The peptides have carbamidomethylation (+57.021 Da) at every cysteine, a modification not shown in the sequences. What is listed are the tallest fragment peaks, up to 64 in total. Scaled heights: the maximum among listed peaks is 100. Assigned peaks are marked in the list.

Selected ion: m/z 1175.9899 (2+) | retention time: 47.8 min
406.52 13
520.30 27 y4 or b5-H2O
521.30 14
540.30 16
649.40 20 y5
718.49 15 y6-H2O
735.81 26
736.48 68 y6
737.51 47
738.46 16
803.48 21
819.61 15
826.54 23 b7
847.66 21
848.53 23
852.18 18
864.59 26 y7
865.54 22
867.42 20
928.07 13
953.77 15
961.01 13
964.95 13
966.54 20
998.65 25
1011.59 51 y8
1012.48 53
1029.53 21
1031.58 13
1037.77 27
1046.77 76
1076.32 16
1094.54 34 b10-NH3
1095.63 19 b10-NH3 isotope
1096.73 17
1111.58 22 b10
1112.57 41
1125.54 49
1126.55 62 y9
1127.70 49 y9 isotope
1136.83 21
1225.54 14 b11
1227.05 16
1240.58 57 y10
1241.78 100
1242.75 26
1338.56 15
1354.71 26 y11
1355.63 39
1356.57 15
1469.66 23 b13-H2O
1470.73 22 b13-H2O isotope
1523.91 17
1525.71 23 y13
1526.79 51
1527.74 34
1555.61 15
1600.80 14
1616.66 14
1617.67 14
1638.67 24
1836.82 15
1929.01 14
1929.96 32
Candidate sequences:
1. FIYGGCQGNNNN(deam)FQSENVCK | 0.50
2. FIYGGCQGNNNNFQ(deam)SENVCK | 0.20
3. FIYGGCQGNNN(deam)NFQSENVCK | 0.15
4. FIYGGCQGNNNNFQSEN(deam)VCK | 0.10
Precursor neutral mass: 2349.965 Da

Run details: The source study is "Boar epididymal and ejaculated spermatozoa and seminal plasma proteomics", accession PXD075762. Organism of origin: Sus scrofa domesticus. Conditions of this sample: strain: Pietrain; material: epididymal spermatozoa; health: mature fertile; fraction: gel band 18; extract: SDS extraction, SDS-PAGE in-gel tryptic digest. The protease used was trypsin. MS/MS on LTQ Orbitrap Velos, fragmentation by CID. Fragment masses are of low resolution, good to about 0.5 m/z.